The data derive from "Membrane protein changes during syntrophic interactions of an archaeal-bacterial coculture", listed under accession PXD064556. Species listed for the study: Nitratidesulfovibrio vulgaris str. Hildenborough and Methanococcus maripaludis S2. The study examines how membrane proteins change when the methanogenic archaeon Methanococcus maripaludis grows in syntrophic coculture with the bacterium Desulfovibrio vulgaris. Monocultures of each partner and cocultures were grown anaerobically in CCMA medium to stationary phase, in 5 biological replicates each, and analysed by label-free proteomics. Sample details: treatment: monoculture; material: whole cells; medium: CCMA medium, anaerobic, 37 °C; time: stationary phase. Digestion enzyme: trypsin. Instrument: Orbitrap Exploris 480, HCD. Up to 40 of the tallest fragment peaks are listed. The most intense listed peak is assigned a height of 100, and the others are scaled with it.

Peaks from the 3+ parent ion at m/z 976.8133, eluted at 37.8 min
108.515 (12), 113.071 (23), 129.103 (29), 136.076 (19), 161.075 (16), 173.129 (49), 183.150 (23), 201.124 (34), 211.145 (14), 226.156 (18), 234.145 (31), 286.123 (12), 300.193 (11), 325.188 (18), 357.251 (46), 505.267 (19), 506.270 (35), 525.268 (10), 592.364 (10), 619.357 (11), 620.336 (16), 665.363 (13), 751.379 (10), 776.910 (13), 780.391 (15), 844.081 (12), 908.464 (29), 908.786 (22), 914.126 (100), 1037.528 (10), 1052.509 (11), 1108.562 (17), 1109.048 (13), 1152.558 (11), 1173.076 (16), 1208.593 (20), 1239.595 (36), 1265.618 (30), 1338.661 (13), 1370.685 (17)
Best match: GMPLNAELNKVEMYVSDEKDFNAVSK [very high, 99%]
Modified residues: none
Monoisotopic mass: 2927.4045 Da
Precursor error: +4.6 ppm
Bonds covered: 13 of 25
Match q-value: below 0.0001
Source protein: Valine--tRNA ligase (valS, Q6LZP0)
Protein positions: 751-776
Organism: Methanococcus maripaludis
Neutral mass: 2927.418 Da
Order not shown by the fragments: G1-M2, L8-Y14, E18-K19, F21-V24, S25-K26
Marked peaks:
| m/z | ion |
|---|---|
| 234.145 | y2 |
| 665.363 | y6 |
| 780.391 | y7 |
| 1037.528 | y9 |
| 1152.558 | y10 |
| 1239.595 | y11 |
| 1338.661 | y12 |
| 1108.562 | y19++ |
| 1173.076 | y20++ |
| 1208.593 | y21++ |
| 1265.618 | y22++ |
| 1370.685 | y24++ |
| 914.126 | y24+++ |
| 286.123 | b3 |
| 129.103 | y1-H2O |
| 161.075 | a2 |
| 325.188 | internal-PLN |
| 525.268 | internal-PLNAE |
| 136.076 | imm Y |